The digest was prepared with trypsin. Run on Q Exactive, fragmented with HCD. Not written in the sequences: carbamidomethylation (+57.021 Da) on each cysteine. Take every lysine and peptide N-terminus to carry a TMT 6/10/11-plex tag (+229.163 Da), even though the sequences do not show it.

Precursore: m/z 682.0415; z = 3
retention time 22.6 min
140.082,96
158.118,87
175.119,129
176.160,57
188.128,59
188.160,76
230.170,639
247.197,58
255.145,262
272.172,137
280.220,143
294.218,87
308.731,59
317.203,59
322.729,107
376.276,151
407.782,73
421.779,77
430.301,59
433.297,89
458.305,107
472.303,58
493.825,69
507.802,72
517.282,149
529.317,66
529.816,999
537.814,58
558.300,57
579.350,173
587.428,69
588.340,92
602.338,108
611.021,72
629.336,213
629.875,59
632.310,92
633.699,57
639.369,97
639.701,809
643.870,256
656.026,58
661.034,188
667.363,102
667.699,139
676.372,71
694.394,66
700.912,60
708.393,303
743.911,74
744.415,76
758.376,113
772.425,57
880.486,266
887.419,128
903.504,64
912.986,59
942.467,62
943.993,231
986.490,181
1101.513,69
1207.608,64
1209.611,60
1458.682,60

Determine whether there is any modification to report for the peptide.
No reportable modification.

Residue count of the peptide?
A total of 15 residues.

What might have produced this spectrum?
KGPTTDVEEAGQTPR, near certain, 99%

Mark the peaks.
- b6++, 529.816
- tag ion, 230.170
- b9++, 708.393
- y2-NH3+, 255.145
- b8++, 643.870
- y6+, 629.336
- y9+, 986.490
- b7++, 579.350
- y2+, 272.172
- y1+, 175.119
- y8+, 887.419
- y7+, 758.376
- b2++, 322.729
- b1++, 294.218
- b4++, 421.779
- b10++ iso1, 744.415
- b10++, 743.911
- p-NH3+++, 676.372
- y10+, 1101.513
- b1+, 587.428
- b5++, 472.303
- b11++, 772.425
- y5+, 558.300